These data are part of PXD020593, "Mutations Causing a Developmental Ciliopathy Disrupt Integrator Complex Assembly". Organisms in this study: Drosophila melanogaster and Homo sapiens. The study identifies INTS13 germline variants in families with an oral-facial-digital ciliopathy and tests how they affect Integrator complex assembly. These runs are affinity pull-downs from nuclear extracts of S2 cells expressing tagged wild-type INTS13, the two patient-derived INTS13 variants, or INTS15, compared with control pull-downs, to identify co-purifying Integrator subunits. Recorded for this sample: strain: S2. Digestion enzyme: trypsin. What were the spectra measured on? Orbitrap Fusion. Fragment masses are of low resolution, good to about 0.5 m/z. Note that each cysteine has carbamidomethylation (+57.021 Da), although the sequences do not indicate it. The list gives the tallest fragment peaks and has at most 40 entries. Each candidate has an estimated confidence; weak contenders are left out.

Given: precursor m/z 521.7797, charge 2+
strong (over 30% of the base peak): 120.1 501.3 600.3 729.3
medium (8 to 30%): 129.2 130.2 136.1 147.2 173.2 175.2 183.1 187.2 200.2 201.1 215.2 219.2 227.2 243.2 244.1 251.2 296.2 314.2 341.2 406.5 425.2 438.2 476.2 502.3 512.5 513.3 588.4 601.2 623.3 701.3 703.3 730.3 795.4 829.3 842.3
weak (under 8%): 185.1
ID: EALEVPSAAR, high, 99%
PTMs: none; Monoisotopic mass: 1041.5455 Da; Precursor error: -0.6 ppm; Share of listed intensity explained: 49%; Backbone bonds with an ion: 5 of 9; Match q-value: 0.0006; Source protein: SD09427p (U4-U6-60K, Q9VVI0); Residues: 228-237; Organism: Drosophila melanogaster; Observed mass: 1041.545 Da; Residues the ladder does not order: E1-A2, P6-A9
Assignments:
175.2	y1
501.3	y5
251.2	y5++
600.3	y6
729.3	y7
842.3	y8
201.1	b2
314.2	b3
183.1	b2-H2O
296.2	b3-H2O
425.2	b4-H2O
173.2	a2
502.3	y5 isotope
601.2	y6 isotope
730.3	y7 isotope